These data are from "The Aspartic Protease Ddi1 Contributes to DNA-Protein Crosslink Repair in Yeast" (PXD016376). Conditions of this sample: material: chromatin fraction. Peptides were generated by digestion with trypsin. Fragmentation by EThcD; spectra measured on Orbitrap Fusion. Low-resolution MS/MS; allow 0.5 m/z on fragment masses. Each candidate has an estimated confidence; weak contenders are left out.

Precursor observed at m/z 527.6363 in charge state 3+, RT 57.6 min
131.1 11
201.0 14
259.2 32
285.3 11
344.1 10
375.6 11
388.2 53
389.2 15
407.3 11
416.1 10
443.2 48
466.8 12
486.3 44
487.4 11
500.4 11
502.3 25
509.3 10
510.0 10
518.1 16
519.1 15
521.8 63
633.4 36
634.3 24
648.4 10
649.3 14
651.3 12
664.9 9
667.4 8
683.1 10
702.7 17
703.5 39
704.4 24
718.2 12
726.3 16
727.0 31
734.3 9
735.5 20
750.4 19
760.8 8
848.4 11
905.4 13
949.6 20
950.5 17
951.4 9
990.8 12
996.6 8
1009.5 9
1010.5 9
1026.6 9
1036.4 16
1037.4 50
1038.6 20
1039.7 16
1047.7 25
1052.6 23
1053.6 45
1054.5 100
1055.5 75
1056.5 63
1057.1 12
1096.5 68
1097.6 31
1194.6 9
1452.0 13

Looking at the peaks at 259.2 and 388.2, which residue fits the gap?
The gap equals 129.0 and corresponds to glutamate (E), which has a residue mass of 129.0.

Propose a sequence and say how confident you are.
- KIEYPSLTFLIEK (confidence 99%)

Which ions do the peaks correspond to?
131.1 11 z1
201.0 14 unknown
259.2 32 c2
285.3 11 unknown
344.1 10 unknown
375.6 11 unknown
388.2 53 c3
389.2 15 unknown
407.3 11 unknown
416.1 10 unknown
443.2 48 unknown
466.8 12 unknown
486.3 44 z4
487.4 11 unknown
500.4 11 unknown
502.3 25 y4
509.3 10 unknown
510.0 10 unknown
518.1 16 unknown
519.1 15 unknown
521.8 63 precursor-H2O+++
633.4 36 z5
634.3 24 unknown
648.4 10 c5
649.3 14 y5
651.3 12 unknown
664.9 9 unknown
667.4 8 unknown
683.1 10 unknown
702.7 17 unknown
703.5 39 unknown
704.4 24 unknown
718.2 12 unknown
726.3 16 unknown
727.0 31 unknown
734.3 9 z6
735.5 20 unknown
750.4 19 y6
760.8 8 unknown
848.4 11 c7
905.4 13 unknown
949.6 20 c8
950.5 17 unknown
951.4 9 unknown
990.8 12 unknown
996.6 8 unknown
1009.5 9 unknown
1010.5 9 unknown
1026.6 9 unknown
1036.4 16 unknown
1037.4 50 unknown
1038.6 20 unknown
1039.7 16 unknown
1047.7 25 y9
1052.6 23 unknown
1053.6 45 unknown
1054.5 100 unknown
1055.5 75 unknown
1056.5 63 unknown
1057.1 12 unknown
1096.5 68 c9
1097.6 31 unknown
1194.6 9 z10
1452.0 13 unknown

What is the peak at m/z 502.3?
Peak at m/z 502.3, assigned y4: the last 4 residues (LIEK), charge 1+.

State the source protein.
Nuclear migration protein NUM1 (NUM1, Q00402), residues 1756 to 1768.

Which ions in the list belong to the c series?
c2, c3, c5, c7, c8 and c9.